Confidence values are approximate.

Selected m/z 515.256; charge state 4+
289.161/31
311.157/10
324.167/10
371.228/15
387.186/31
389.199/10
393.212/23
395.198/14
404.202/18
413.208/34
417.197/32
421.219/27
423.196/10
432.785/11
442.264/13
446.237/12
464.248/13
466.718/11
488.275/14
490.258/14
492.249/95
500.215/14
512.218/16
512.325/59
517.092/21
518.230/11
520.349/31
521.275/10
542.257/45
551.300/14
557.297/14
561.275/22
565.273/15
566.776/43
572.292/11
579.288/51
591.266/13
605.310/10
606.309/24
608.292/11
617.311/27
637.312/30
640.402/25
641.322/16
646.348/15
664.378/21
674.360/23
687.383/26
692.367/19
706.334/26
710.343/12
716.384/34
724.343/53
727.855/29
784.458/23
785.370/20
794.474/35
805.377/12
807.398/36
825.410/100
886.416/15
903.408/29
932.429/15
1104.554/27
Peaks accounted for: 542.257 y5, 641.322 y6 +V, 825.410 y8 +PS, 413.208 y8²⁺, 371.228 b4, 442.264 b5 +A, 716.384 b7 +HH, 566.776 b11²⁺, 617.311 b12²⁺ +T, 387.186 y4-H2O, 710.343 y7-H2O, 807.398 y8-H2O, 404.202 y8-H2O²⁺, 608.292 b12-H2O²⁺, 324.167 internal-SVH, 417.197 internal-AAHH, 421.219 internal-PSVH, 579.288 internal-PSVHAS
First choice: VTVAAHHPGDFTPSVHASLD
Confidence in the match: 90%
Theoretical neutral mass: 2056.9967 Da
Bonds covered: 7 of 19
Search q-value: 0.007

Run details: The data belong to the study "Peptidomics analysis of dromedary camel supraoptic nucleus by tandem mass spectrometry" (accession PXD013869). Source organism: Camelus dromedarius. Seasonal peptidomics of the dromedary camel supraoptic nucleus, part of a study linking hypothalamo-neurohypophyseal system adaptation to summer dehydration. Tissue extracts from summer (n=3) and winter (n=4) animals were pooled by season, fractionated by HPLC, and peptide-containing fractions were characterized by LC-MS/MS for qualitative comparison. Sample conditions: run type: fraction series; material: supraoptic nucleus; setting: winter; extract: aqueous 2,5-dihydroxybenzoic acid extract, C18 HPLC fraction. Measurement was carried out with no protease digestion. The instrument was impact HD.